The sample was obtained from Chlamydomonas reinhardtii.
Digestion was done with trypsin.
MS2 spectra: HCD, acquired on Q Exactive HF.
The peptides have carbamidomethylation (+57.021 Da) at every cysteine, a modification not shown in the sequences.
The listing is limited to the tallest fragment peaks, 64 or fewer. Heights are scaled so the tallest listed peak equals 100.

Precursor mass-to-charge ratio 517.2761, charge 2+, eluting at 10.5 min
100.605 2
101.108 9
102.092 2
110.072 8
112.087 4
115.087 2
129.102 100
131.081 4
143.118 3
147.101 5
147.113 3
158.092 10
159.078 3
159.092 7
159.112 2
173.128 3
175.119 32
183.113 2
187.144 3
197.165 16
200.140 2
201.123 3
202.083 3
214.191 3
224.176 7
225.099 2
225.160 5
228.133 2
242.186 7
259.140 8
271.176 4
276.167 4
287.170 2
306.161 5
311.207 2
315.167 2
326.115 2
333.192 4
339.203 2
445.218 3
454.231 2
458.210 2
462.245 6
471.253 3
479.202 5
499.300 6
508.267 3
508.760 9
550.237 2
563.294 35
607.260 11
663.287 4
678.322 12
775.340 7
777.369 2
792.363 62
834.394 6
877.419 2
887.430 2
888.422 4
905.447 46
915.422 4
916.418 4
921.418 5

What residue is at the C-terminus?
R = arginine.

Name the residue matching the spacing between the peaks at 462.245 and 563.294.
The step is 101.049; threonine (T) has residue mass 101.048 and matches it.

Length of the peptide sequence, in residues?
It contains 8 residues.

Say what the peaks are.
175.12 = y1 +R | 276.17 = y2 +T | 462.25 = y3 +W | 563.29 = y4 +T | 678.32 = y5 +D | 792.36 = y6 +N | 905.45 = y7 +L | 242.19 = b2 +KL | 471.25 = b4 +ND | 158.09 = y1-NH3 | 259.14 = y2-NH3 | 445.22 = y3-NH3 | 775.34 = y6-NH3 | 887.43 = y7-H2O | 888.42 = y7-NH3 | 224.18 = b2-H2O | 225.16 = b2-NH3 | 339.20 = b3-NH3 | 454.23 = b4-NH3 | 101.11 = a1 | 214.19 = a2 | 508.27 = prec-H2O++ | 508.76 = prec-NH3++ | 200.14 = internal LN-CO | 228.13 = internal LN | 112.09 = immonium R-NH3 | 159.09 = immonium W

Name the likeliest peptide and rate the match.
KLNDTWTR
Confidence: secure, 99%

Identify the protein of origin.
Dynein alpha chain, flagellar outer arm (ODA11, Q39610), residues 1288 to 1295 (other genes whose proteins hold it: 1).